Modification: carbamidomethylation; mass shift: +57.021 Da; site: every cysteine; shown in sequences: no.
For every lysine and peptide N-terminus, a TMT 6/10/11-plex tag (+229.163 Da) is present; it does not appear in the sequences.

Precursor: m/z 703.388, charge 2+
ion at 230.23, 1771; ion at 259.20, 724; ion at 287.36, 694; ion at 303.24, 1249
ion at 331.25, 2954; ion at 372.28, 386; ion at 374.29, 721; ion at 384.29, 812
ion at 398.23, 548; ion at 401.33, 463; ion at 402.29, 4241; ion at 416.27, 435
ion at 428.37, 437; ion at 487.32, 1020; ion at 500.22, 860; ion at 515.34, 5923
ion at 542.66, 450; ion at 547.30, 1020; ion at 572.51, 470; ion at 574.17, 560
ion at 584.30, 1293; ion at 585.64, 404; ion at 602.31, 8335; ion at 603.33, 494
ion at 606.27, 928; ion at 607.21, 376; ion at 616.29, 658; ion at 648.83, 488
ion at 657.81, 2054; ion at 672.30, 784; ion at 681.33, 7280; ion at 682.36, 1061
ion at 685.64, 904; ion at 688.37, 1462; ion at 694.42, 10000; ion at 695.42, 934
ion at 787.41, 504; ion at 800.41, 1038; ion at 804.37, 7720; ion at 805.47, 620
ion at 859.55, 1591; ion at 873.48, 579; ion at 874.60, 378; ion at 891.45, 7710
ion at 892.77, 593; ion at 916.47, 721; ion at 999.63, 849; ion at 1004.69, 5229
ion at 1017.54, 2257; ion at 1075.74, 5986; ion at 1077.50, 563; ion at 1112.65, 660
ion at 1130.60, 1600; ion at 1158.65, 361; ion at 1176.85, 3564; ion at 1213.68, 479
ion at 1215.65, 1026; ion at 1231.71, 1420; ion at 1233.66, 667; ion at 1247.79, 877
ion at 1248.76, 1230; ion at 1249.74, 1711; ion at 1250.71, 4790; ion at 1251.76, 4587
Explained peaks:
547.30  y5
804.37  y7 +PC
891.45  y8 +S
1004.69  y9 +L
1075.74  y10 +A
331.25  b1 +T
402.29  b2 +A
515.34  b3 +L
602.31  b4 +S
859.55  b6 +PC
916.47  b7 +G
1017.54  b8 +T
1130.60  b9 +I
1231.71  b10 +T
259.20  y2-NH3
372.28  y3-NH3
787.41  y7-NH3
873.48  y8-H2O
384.29  b2-H2O
584.30  b4-H2O
999.63  b8-H2O
1112.65  b9-H2O
1213.68  b10-H2O
303.24  a1
374.29  a2
487.32  a3
694.42  precursor-H2O²⁺
603.33  b4+i
805.47  y7+i
874.60  y8-H2O+i
Proposed sequence: TALSPCGTITR (99%)
Modifications: only the fixed ones
Share of listed intensity explained: 63%
Bonds covered: 9 of 10
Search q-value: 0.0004
Taxon: Paratrimastix pyriformis
Neutral mass: 1404.761 Da
Residues the ladder does not order: P5-C6

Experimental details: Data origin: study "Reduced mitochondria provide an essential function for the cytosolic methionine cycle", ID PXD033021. Sample origin: Paratrimastix pyriformis. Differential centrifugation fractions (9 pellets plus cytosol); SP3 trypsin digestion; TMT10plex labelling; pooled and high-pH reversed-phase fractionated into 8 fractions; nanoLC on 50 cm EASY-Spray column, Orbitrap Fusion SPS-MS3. Conditions of this sample: material: cells; tmt channels: differential centrifugation subcellular fractions (LOPIT). The sample was digested using trypsin. These are CID spectra acquired on Orbitrap Fusion. MS2 resolution: low (0.5 m/z tolerance).